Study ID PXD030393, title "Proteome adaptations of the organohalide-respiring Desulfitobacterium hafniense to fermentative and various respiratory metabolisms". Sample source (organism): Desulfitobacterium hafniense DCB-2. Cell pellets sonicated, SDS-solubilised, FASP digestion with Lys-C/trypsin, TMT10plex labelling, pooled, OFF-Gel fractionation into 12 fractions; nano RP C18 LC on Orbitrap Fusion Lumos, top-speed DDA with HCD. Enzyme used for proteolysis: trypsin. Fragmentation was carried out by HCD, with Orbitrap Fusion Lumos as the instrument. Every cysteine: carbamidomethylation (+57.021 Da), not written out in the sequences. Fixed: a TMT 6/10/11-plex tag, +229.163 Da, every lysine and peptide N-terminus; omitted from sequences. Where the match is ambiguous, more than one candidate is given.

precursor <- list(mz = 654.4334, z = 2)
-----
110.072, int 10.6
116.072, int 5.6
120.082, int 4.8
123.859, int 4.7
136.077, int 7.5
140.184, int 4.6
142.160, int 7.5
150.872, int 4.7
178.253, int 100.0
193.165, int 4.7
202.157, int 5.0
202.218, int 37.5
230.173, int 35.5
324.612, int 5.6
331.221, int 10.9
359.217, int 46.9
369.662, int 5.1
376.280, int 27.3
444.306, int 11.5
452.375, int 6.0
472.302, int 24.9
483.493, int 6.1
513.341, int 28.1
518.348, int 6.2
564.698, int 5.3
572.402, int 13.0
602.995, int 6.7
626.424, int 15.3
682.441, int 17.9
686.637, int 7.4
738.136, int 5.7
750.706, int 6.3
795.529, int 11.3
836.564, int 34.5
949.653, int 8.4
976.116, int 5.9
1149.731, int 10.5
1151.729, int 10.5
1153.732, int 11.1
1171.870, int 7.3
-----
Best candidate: ELPLLHK
Posterior probability: 98%
Calculated monoisotopic mass: 1306.8379 Da | Matched intensity: 48% | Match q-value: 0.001 | Taxon: Desulfitobacterium hafniense | Neutral mass: 1306.852 Da | Stretches of unproven order: P3-L4
Peak annotations: 110.072 H immonium, 230.173 intact tag, 331.221 a1, 359.217 b1, 376.280 y1, 444.306 a2, 472.302 b2, 513.341 y2, 626.424 y3, 682.441 b4, 795.529 b5, 836.564 y5, 949.653 y6